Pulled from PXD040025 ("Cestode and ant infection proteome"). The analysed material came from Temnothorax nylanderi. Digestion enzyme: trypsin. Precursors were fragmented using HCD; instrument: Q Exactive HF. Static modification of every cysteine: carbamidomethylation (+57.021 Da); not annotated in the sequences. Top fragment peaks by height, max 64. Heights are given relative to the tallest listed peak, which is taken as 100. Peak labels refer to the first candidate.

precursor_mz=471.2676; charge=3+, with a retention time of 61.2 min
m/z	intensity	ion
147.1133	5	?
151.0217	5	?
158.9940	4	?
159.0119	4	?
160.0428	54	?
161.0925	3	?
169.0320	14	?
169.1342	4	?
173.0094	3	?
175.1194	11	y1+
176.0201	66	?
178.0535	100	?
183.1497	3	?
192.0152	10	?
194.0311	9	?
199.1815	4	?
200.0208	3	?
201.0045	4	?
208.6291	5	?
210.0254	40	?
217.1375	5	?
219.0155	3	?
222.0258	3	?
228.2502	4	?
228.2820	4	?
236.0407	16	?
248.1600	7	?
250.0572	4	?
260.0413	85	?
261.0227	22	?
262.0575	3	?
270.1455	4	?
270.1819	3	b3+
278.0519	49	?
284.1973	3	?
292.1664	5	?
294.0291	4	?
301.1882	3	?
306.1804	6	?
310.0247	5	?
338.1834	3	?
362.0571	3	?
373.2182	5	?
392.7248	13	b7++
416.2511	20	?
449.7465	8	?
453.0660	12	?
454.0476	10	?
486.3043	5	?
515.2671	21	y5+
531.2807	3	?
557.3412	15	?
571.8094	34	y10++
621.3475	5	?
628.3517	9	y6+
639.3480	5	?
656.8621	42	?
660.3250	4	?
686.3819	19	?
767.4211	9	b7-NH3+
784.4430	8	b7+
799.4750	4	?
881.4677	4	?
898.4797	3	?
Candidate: GVIQRMVLGADPR (prob. 80%)
Precursor neutral mass: 1410.781 Da